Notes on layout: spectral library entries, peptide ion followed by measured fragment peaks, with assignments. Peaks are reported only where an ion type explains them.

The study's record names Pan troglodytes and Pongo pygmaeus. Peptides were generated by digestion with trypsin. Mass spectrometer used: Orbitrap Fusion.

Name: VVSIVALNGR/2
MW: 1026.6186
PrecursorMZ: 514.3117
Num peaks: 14
171.148 305 a2
173.131 83 int(SI-CO)
187.110 83 int(VS)
199.145 174 b2
201.125 76 int(SI)
268.164 141 b3-H2O
286.174 89 b3
300.192 61 int(VSI)
381.250 61 b4-H2O
530.303 179 y5
629.376 595 y6
742.452 166 y7
829.494 999 y8
928.565 67 y9
Est. probability: 99%